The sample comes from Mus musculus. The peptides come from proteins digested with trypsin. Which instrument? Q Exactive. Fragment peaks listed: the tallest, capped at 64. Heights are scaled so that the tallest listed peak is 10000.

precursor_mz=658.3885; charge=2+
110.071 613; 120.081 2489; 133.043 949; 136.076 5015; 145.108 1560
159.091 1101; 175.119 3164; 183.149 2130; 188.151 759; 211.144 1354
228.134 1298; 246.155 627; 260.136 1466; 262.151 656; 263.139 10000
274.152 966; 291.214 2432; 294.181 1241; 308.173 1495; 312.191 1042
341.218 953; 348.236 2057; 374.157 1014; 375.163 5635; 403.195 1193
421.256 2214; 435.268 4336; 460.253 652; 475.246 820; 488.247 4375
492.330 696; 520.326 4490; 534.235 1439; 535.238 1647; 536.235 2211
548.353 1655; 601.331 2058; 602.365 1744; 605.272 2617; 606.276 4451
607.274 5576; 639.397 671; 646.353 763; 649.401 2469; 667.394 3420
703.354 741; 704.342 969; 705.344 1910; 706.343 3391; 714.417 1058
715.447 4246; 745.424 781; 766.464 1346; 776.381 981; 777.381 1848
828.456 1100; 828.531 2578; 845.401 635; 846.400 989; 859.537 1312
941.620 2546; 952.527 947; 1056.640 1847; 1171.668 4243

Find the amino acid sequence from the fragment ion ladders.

At charge 2+, a precursor m/z of 658.3885 gives a neutral mass of 1314.762 Da.

From the C-terminus, the y series, with water plus one proton (19.018) as its origin:
y1 175.119: +156.101 = R
y2 262.151: +87.032 = S
y? 602.365: +340.214 = a gap (residues unknown)
y? 715.447: +113.082 = L/I
y? 828.531: +113.084 = L/I
y? 941.620: +113.089 = L/I
y? 1056.640: +115.020 = D
Final y -> MH+: 259.13 = D with the terminal +144.10

Series: b; read from: N-terminus; start: a proton (1.007):
b1 260.136: +259.129 = D with the terminal +144.10
b2 375.163: +115.027 = D
b3 488.247: +113.084 = L/I
b4 601.331: +113.084 = L/I
b5 714.417: +113.086 = L/I
b6 828.456: +114.039 = N

Between the cleavages of b 828.456 and y 262.151, by the precursor mass: 226.17 = possibly L/I + L/I

These singly charged ions give only part of the sequence: [+144.1021]-DDLLLN[gap 226.17]SR. I and L are not distinguished.

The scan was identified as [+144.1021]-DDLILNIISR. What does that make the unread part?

226.17 Da is II, whose residues add up to 226.168.
Its calculated mass is 1314.763 Da, and the precursor gives 1314.762.

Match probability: 99%
Annotation: 145.108 is whole tag, 175.119 is y_1+, 260.136 is b_1+, 262.151 is y_2+, 341.218 is int(ILN), 375.163 is b_2+, 460.253 is a_3+, 488.247 is b_3+, 601.331 is b_4+, 602.365 is y_5+, 714.417 is b_5+, 715.447 is y_6+, 828.456 is b_6+, 828.531 is y_7+, 941.620 is y_8+, 1056.640 is y_9+